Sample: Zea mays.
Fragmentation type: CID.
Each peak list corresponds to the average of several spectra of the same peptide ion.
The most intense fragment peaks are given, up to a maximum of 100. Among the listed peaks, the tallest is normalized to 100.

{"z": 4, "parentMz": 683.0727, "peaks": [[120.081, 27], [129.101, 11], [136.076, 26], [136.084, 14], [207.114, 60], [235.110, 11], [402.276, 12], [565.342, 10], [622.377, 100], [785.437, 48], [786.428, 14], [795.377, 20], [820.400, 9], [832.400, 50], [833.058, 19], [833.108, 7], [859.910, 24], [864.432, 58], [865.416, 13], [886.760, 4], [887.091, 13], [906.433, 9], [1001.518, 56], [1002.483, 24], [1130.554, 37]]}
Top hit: AYGDRVTTFEDSEKESEYGYVRK - near certain
Molecular formula: C119H177N31O43 | Monoisotopic mass: 2728.2617 Da | Backbone bonds with an ion: 11 of 22
Peak annotations: F immonium 120.081, y1-H2O 129.101, Y immonium 136.076, a2 207.114, b2 235.110, y3 402.276, y4 565.342, y5 622.377, y6 785.437, y6 iso1 786.428, y13 2+ 795.377, y21 3+ 832.400, y14 2+ 859.910, b8 864.432, y22 3+ 886.760, y8 1001.518, y9 1130.554